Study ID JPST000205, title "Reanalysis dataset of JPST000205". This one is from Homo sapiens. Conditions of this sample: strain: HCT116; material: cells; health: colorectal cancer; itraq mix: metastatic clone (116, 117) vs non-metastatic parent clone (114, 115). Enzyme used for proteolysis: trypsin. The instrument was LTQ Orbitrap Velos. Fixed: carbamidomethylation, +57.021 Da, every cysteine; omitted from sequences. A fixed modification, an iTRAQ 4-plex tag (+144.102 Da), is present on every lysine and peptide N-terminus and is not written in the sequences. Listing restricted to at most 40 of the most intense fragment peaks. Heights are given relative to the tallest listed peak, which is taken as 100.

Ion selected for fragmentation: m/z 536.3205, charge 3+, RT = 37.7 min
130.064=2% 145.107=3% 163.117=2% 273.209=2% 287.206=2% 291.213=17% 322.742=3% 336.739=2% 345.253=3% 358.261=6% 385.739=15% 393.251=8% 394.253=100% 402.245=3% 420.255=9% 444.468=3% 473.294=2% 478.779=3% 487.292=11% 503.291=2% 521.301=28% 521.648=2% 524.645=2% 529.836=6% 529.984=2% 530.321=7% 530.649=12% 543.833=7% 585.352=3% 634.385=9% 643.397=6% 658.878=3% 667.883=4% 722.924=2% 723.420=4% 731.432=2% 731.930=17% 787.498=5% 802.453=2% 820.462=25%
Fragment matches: 394.253 b_4++ | 521.301 y_3 | 820.462 y_5 | 291.213 y_1 | 385.739 b_4-NH3++ | 530.649 precursor-NH3+++ | 487.292 b_5++ | 634.385 y_4 | 420.255 y_2 | 530.321 precursor-H2O+++ | 543.833 b_6++ | 787.498 b_4 | 585.352 b_7-H2O++ | 658.878 b_8++ | 402.245 y_2-H2O | 145.107 intact tag | 478.779 b_5-NH3++ | 287.206 b_2++ | 503.291 y_3-H2O | 802.453 y_5-H2O | 336.739 b_3++
Top candidate: RKVDWLTEK (confidence 90%)
Mass error: -10.6 ppm
Explained intensity: 78%
Cleavages seen: 7 of 8
Observed mass: 1605.940 Da